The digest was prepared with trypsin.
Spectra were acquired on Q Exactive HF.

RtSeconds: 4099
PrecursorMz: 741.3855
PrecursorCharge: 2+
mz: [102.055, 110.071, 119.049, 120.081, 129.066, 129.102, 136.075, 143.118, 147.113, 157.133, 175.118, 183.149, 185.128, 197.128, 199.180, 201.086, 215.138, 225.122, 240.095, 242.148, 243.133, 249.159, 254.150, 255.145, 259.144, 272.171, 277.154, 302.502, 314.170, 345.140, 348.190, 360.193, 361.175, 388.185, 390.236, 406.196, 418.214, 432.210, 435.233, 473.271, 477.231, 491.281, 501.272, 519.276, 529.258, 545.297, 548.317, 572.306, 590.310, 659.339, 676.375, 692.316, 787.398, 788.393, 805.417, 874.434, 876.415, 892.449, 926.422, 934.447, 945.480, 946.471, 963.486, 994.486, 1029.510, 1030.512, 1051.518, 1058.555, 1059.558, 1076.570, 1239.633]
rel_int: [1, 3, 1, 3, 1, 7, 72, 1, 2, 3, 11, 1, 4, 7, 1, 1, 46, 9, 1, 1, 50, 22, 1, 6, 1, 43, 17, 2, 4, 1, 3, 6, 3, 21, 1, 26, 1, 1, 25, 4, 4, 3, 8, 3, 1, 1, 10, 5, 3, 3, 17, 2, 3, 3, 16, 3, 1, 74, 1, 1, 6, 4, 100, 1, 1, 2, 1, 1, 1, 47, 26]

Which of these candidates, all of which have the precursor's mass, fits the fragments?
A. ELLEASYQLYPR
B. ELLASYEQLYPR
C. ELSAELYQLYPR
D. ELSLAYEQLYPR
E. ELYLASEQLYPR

E, namely ELYLASEQLYPR.

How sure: 0.99
Ion assignments: 102.055 a1+, 136.075 immonium Y, 157.133 int LA-CO, 175.118 y1+, 185.128 int LA, 215.138 a2+, 225.122 b2-H2O+, 242.148 int QL, 243.133 b2+, 249.159 int LY-CO, 255.145 y2-NH3+, 272.171 y2+, 277.154 int LY, 345.140 int SEQ, 348.190 int YLA, 388.185 b3-H2O+, 390.236 int LYL, 406.196 b3+, 435.233 y3+, 491.281 a4+, 501.272 b4-H2O+, 519.276 b4+, 548.317 y4+, 572.306 b5-H2O+, 659.339 b6-H2O+, 676.375 y5+, 805.417 y6+, 874.434 y7-H2O+, 892.449 y7+, 934.447 b8+, 945.480 y8-H2O+, 963.486 y8+, 1030.512 b9-NH3+, 1058.555 y9-H2O+, 1059.558 y9-H2O+ 13C, 1076.570 y9+, 1239.633 y10+